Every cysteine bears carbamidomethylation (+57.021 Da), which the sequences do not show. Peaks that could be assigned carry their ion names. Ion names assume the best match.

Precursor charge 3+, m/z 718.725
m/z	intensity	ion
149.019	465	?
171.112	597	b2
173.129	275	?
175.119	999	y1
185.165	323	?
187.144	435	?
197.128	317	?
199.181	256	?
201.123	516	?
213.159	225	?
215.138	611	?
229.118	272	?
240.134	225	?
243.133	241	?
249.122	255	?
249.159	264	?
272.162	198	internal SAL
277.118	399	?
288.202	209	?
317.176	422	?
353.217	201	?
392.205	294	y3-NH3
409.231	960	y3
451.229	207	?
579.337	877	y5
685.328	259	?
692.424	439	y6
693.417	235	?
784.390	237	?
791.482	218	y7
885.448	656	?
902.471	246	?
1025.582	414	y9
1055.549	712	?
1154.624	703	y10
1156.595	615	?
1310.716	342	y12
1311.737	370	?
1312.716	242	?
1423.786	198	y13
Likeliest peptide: AVIDSSSALGVESFVIGIPHR
Probability: 99%
Molecular formula: C96H156N26O30; Calculated mass: 2153.1481 Da

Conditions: The sample derives from Schistosoma mansoni. The sample: material: male posterior third (back end); time: adult, 45 days after mouse infection; sex: male. Proteolytic enzyme: trypsin.